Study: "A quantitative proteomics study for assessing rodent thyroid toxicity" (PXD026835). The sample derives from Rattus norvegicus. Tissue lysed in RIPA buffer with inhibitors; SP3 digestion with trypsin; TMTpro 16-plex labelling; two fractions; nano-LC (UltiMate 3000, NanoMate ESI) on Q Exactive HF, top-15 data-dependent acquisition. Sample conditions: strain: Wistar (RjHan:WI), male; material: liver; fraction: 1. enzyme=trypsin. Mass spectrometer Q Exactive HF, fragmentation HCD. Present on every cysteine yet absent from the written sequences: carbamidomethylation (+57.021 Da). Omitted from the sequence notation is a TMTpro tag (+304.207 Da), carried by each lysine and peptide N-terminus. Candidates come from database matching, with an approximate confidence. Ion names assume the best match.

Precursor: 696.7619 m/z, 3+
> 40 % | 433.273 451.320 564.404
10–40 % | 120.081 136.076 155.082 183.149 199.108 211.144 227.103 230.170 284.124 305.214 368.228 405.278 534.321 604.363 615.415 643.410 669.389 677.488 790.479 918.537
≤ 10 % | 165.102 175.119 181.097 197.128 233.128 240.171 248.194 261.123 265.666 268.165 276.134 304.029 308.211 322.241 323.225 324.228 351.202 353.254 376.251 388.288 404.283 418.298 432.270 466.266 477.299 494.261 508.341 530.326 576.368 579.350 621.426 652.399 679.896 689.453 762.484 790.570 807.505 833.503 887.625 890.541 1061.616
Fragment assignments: 451.320 y1+ +K, 564.404 y2+ +L, 677.488 y3+ +I, 790.570 y4+ +I, 887.625 y5+ +P, 433.273 b1+ +Q, 530.326 b2+ +P, 643.410 b3+ +I, 790.479 b4+ +F, 918.537 b5+ +Q, 405.278 a1+, 615.415 a3+, 762.484 a4+, 890.541 a5+, 155.082 internal GP, 183.149 internal PI-CO, 199.108 internal PE-CO, 211.144 internal PI, 227.103 internal PE, 268.165 internal GPI, 276.134 internal FQ, 284.124 internal PEG, 324.228 internal PII, 494.261 internal PEGPI, 120.081 Imm-F, 305.214 cleaved tag
Best hit: QPIFQPEGPIILK [0.99]
Modifications: only the fixed ones
Chemical formula: C87[13C]14H164N18[15N]4O24
Mass error: -0.1 ppm
Intensity explained: 67%
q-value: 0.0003
Source protein: Cytochrome P450 3A18 (Cyp3a18, Q64581)
Position in protein: 480-492
Taxon: Rattus norvegicus
Neutral mass: 2087.264 Da